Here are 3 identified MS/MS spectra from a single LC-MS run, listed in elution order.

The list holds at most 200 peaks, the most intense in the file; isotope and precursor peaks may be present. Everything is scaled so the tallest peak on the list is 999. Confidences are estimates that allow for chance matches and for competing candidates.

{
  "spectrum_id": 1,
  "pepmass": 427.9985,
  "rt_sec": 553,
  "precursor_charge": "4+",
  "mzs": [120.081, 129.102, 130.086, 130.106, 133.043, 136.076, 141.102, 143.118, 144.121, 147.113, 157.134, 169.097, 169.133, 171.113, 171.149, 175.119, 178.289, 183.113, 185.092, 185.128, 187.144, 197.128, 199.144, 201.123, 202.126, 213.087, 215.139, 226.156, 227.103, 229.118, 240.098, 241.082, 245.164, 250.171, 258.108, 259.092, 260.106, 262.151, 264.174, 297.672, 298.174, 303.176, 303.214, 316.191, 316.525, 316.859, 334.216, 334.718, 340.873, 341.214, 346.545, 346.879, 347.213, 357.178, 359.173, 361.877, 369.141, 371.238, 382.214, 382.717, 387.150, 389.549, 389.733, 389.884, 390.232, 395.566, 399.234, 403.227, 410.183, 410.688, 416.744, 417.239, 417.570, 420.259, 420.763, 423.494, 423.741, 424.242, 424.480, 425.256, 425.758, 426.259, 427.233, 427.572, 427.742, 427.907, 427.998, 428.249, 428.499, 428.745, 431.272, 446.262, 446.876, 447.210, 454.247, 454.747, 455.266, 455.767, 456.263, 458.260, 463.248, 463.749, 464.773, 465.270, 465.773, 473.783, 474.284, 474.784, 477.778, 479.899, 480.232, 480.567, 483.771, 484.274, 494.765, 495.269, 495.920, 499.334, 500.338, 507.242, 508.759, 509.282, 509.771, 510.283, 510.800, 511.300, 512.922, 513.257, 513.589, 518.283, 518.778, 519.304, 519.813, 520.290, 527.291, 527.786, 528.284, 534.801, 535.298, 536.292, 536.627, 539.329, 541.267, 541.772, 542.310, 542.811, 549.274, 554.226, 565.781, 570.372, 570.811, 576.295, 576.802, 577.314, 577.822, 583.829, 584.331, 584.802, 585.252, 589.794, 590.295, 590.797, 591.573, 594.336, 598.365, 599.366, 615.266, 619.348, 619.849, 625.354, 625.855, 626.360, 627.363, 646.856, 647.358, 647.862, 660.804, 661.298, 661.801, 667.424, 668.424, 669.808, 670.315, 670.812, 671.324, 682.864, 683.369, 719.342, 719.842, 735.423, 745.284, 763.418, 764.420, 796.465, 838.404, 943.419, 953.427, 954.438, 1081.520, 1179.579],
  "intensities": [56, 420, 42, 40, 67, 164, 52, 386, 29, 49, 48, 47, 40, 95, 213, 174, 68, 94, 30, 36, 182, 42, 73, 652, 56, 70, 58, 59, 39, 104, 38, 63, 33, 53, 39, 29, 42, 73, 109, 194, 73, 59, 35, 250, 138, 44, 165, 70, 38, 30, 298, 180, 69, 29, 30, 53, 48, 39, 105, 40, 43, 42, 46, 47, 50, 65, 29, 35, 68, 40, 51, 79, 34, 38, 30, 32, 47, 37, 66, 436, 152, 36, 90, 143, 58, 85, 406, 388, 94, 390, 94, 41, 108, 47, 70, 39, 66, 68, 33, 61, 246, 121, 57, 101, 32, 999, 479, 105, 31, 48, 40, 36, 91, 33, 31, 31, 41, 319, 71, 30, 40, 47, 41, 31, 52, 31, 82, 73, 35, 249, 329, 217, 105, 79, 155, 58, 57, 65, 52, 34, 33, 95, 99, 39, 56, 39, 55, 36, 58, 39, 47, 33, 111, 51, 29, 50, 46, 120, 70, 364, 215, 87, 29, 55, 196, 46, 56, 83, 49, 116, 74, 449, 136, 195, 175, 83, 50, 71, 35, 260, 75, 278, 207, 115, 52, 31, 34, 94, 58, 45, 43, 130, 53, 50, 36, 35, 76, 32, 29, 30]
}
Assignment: RPVSSVHPPGRPPAVR (confidence 0.90)
Precursor mass error: +0.2 ppm
Bond coverage: 6 of 15
Residues the ladder does not order: R1-S5, P9-R11, P12-V15
Ions assigned:
* 175.119 = y(1)
* 316.191 = y(9)^3+
* 316.525 = y(9)^3+ iso1
* 316.859 = y(9)^3+ iso2
* 361.877 = y(10)^3+
* 382.214 = b(7)^2+
* 382.717 = b(7)^2+ iso1
* 416.744 = y(8)-NH3^2+
* 423.494 = precursor-H2O^4+
* 423.741 = precursor-NH3^4+
* 425.256 = y(8)^2+
* 425.758 = y(8)^2+ iso1
* 426.259 = y(8)^2+ iso2
* 427.998 = precursor^4+
* 428.249 = precursor^4+ iso1
* 428.499 = precursor^4+ iso2
* 465.270 = y(9)-NH3^2+
* 465.773 = y(9)-NH3^2+ iso1
* 473.783 = y(9)^2+
* 474.284 = y(9)^2+ iso1
* 474.784 = y(9)^2+ iso2
* 509.282 = b(5)-H2O
* 510.283 = b(5)-H2O iso1
* 527.291 = b(5)
* 539.329 = y(5)
* 542.310 = y(10)^2+
* 542.811 = y(10)^2+ iso1
* 577.314 = b(11)-NH3^2+
* 598.365 = a(6)
* 599.366 = a(6) iso1
* 625.354 = b(12)-H2O^2+
* 625.855 = b(12)-H2O^2+ iso1
* 626.360 = b(6)
* 627.363 = b(6) iso1
* 735.423 = y(7)-NH3
* 763.418 = b(7)
* 764.420 = b(7) iso1
Likely also present: AVVVC[Carbamidomethyl]PKDEDYKQR (4+), giving b(2) 171.113, y(2) 303.176, y(3) 431.272, y(4) 594.336, y(6) 838.404, y(7) 953.427, y(8) 1081.520

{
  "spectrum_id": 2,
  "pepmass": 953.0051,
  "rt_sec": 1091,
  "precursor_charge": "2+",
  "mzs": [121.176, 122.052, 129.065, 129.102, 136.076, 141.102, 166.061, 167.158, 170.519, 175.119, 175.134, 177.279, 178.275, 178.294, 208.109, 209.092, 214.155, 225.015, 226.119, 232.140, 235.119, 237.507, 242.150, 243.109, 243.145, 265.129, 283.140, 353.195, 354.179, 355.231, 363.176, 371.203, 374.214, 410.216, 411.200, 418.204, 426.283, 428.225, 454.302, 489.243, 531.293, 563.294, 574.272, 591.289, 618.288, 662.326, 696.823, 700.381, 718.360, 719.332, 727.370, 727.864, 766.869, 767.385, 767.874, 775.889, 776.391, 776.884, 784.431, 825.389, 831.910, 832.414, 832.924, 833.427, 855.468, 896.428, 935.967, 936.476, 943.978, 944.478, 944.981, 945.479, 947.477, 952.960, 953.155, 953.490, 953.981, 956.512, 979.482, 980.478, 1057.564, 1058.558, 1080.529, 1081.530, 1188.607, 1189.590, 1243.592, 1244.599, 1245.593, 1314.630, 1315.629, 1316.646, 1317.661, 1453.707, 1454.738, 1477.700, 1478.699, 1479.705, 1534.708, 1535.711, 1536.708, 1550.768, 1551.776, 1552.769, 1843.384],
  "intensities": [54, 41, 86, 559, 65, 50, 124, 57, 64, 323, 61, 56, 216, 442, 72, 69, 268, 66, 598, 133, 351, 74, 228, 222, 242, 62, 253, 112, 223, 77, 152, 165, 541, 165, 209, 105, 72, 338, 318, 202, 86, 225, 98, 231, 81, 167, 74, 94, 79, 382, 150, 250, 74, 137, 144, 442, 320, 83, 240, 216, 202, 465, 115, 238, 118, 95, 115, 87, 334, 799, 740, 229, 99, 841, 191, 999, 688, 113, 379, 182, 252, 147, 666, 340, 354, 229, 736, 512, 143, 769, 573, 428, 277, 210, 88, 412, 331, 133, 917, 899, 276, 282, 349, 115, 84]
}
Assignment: QILPHQMTTAGPVLGEGR (confidence 0.99)
Precursor mass error: +1.0 ppm
Bond coverage: 12 of 17
Residues the ladder does not order: Q1-I2, H5-Q6, G11-V13, G15-E16
Ions assigned:
* 175.119 = y(1)
* 214.155 = a(2)
* 226.119 = internal AGP
* 232.140 = y(2)
* 242.150 = b(2)
* 355.231 = b(3)
* 363.176 = internal PHQ
* 418.204 = y(4)
* 531.293 = y(5)
* 700.381 = b(6)-NH3
* 718.360 = y(14)-H2O^2+
* 727.370 = y(14)^2+
* 767.385 = y(15)-NH3^2+
* 775.889 = y(15)^2+
* 776.391 = y(15)^2+ iso1
* 784.431 = y(8)
* 855.468 = y(9)
* 956.512 = y(10)
* 1057.564 = y(11)
* 1058.558 = y(11) iso1
* 1188.607 = y(12)
* 1453.707 = y(14)
* 1550.768 = y(15)
* 1551.776 = y(15) iso1
* 1552.769 = y(15) iso2

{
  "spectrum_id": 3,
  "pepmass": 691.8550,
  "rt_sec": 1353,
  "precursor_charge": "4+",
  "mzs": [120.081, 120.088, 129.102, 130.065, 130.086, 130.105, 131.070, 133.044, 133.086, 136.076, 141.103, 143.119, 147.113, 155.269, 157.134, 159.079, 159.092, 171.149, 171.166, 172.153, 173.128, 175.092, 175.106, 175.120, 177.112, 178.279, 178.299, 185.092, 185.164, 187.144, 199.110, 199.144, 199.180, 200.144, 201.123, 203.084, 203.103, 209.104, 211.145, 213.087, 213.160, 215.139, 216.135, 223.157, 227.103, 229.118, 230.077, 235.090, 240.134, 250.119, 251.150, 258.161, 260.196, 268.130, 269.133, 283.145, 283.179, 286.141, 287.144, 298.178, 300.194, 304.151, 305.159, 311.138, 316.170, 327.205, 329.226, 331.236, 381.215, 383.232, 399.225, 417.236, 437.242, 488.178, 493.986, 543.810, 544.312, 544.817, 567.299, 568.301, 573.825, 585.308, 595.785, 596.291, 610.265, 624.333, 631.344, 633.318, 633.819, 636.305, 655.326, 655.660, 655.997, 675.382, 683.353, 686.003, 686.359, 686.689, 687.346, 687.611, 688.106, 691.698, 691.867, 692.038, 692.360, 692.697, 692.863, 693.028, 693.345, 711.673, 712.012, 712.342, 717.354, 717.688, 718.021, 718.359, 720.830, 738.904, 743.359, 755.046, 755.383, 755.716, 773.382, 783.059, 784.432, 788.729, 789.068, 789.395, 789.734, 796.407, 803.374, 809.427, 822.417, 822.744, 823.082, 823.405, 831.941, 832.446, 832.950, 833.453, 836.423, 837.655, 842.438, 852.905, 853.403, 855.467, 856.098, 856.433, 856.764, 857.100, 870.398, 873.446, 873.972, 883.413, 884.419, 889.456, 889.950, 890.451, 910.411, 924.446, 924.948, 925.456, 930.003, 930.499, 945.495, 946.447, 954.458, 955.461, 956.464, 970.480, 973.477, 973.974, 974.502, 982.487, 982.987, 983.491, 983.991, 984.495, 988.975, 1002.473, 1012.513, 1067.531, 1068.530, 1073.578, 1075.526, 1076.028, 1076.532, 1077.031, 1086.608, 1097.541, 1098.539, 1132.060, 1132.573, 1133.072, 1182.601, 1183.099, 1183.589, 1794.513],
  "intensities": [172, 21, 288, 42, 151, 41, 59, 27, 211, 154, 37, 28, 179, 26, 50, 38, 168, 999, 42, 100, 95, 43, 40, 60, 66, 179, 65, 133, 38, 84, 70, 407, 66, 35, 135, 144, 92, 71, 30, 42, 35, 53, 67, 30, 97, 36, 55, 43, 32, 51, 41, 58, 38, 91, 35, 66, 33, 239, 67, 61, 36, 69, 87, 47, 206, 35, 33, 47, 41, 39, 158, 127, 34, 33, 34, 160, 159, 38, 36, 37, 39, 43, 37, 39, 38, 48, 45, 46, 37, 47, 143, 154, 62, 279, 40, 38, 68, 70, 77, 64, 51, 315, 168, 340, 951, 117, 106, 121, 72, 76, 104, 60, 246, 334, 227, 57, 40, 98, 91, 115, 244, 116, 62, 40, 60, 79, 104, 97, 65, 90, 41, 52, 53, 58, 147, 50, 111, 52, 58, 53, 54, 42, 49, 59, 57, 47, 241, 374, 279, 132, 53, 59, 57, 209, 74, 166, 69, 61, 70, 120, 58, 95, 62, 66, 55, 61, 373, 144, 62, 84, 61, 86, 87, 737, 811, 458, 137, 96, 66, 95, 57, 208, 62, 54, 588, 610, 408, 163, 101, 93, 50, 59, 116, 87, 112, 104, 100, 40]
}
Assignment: VVTTTLWGEDADKFDGSRQPVMAIK (confidence 0.99)
Precursor mass error: +0.3 ppm
Bond coverage: 15 of 24
Residues the ladder does not order: K13-D15, G16-M22
Ions assigned:
* 120.081 = immonium F
* 129.102 = y(1)-H2O
* 130.086 = y(1)-NH3
* 130.105 = y(1)-H2O iso1
* 147.113 = y(1)
* 159.092 = immonium W
* 171.149 = a(2)
* 172.153 = a(2) iso1
* 173.128 = internal VT-CO
* 175.092 = internal MA-CO
* 185.092 = internal TT-H2O
* 187.144 = internal TL-CO
* 199.144 = b(2)
* 201.123 = internal VT
* 203.084 = internal MA
* 203.103 = internal TT
* 215.139 = internal TL
* 260.196 = y(2)
* 286.141 = internal TTT-H2O
* 287.144 = internal TTT-H2O iso1
* 300.194 = b(3)
* 304.151 = internal TTT
* 316.170 = internal MAI
* 331.236 = y(3)
* 383.232 = b(4)-H2O
* 417.236 = internal TTTL
* 488.178 = internal WGED
* 543.810 = y(10)^2+
* 544.312 = y(10)^2+ iso1
* 544.817 = y(10)^2+ iso2
* 636.305 = y(17)^3+
* 655.326 = y(18)^3+
* 655.660 = y(18)^3+ iso1
* 655.997 = y(18)^3+ iso2
* 687.346 = precursor-H2O^4+
* 687.611 = precursor-NH3^4+
* 717.354 = y(19)^3+
* 717.688 = y(19)^3+ iso1
* 718.021 = y(19)^3+ iso2
* 718.359 = y(19)^3+ iso3
* 738.904 = y(13)^2+
* 755.046 = y(20)^3+
* 755.383 = y(20)^3+ iso1
* 755.716 = y(20)^3+ iso2
* 773.382 = b(14)-H2O^2+
* 788.729 = y(21)^3+
* 789.068 = y(21)^3+ iso1
* 796.407 = y(14)^2+
* 822.417 = y(22)^3+
* 822.744 = y(22)^3+ iso1
* 823.082 = y(22)^3+ iso2
* 831.941 = y(15)^2+
* 832.446 = y(15)^2+ iso1
* 832.950 = y(15)^2+ iso2
* 833.453 = y(15)^2+ iso3
* 856.098 = y(23)^3+
* 856.433 = y(23)^3+ iso1
* 856.764 = y(23)^3+ iso2
* 857.100 = y(23)^3+ iso3
* 873.446 = b(24)^3+
* 889.456 = y(16)^2+
* 889.950 = y(16)^2+ iso1
* 890.451 = y(16)^2+ iso2
* 973.477 = y(18)-H2O^2+
* 973.974 = y(18)-NH3^2+
* 982.487 = y(18)^2+
* 982.987 = y(18)^2+ iso1
* 983.491 = y(18)^2+ iso2
* 983.991 = y(18)^2+ iso3
* 1075.526 = y(19)^2+
* 1076.028 = y(19)^2+ iso1
* 1076.532 = y(19)^2+ iso2
* 1077.031 = y(19)^2+ iso3
* 1086.608 = y(10)
* 1132.060 = y(20)^2+
* 1182.601 = y(21)^2+
* 1183.099 = y(21)^2+ iso1

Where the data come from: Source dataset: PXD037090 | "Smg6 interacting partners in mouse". The sample is from Mus musculus. The study asks how the NMD endonuclease SMG6 acts in male germ cells and whether it links to the chromatoid body and the piRNA pathway. Testis lysates from adult mice were immunoprecipitated with anti-SMG6, anti-SMG7 or rabbit IgG control, and the bound proteins were identified by mass spectrometry. Adult mouse testis lysate in nondenaturing buffer; IP with anti-SMG6, anti-SMG7 or rabbit IgG on Dynabeads Protein G; washed; nanoLC (C18, 30 min gradient) Orbitrap MS with HCD data-dependent acquisition. Sample details: material: chromatoid body from testis; genotype: Smg6 germ-cell conditional knockout (Ngn3-Cre); extract: DDX4 immunoprecipitation (chromatoid body isolation). Cleaved with trypsin. Acquisition details: instrument LTQ Orbitrap Elite, fragmentation HCD.